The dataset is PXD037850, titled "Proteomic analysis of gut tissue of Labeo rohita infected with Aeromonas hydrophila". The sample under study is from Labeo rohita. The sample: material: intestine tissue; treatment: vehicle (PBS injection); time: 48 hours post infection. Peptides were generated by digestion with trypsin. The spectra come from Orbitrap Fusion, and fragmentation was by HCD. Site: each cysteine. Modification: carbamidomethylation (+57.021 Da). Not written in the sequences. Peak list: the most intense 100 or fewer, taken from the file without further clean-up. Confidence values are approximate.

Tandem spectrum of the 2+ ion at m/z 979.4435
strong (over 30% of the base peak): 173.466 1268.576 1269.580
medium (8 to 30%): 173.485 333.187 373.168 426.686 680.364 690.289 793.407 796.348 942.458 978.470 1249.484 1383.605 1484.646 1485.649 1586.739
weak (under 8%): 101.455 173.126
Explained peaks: 333.187 -> y3 +TGR | 680.364 -> y6 +FTV | 942.458 -> y8 +FD | 1268.576 -> y11 +PND | 1383.605 -> y12 +D | 1484.646 -> y13 +T | 373.168 -> b4 | 690.289 -> b7 +TTD | 1269.580 -> y11 13C | 1485.649 -> y13 13C
Best match: VGDTTTDPNDFDFTVTGR
Est. probability: 90%
Runners-up: none found
Elemental formula: C83H124N22O33
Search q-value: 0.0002
Protein match: Methyl-CpG-binding protein 2 (H4Q32_007810, A0ABQ8MH50)
Residues: 159-176